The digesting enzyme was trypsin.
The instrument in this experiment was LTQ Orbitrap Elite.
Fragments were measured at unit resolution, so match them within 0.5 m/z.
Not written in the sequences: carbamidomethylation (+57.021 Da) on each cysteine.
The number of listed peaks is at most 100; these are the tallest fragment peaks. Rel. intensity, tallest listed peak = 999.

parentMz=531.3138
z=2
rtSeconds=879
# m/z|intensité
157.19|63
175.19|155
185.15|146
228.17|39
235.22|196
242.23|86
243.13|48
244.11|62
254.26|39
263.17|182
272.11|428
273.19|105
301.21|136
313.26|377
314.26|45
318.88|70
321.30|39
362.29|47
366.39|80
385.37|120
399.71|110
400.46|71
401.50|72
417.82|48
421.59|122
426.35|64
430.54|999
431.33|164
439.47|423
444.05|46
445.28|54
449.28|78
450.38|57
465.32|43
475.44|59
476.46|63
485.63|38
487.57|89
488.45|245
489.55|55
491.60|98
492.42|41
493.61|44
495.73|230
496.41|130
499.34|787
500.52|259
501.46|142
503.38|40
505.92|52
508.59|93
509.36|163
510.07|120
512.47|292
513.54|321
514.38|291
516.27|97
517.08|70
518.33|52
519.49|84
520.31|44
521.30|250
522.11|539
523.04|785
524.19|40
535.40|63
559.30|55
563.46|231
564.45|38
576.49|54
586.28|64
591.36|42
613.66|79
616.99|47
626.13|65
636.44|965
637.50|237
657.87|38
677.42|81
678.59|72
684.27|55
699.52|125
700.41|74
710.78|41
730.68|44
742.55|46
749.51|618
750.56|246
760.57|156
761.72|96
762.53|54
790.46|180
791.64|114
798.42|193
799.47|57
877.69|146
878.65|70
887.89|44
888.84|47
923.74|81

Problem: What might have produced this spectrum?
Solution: ALQLHNLPR
Assignment confidence: 99%
Other possibilities: none close

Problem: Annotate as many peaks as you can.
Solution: y1 (175.19), b2 (185.15), y2-H2O (254.26), y2 (272.11), b3 (313.26), y3 (385.37), b4 (426.35), y7^2+ (439.47), y4 (499.34), y4 isotope (500.52), parent-H2O^2+ (522.11), a5 (535.40), b5 (563.46), b5 isotope (564.45), y5 (636.44), y5 isotope (637.50), b6 (677.42), y6 (749.51), y6 isotope (750.56), b7 (790.46), b7 isotope (791.64), y7 (877.69), y7 isotope (878.65)

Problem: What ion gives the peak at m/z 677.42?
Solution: The peak at m/z 677.42 is the ion b6, which here means the first 6 residues (ALQLHN), charge 1+.

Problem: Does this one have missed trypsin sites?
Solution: None were missed.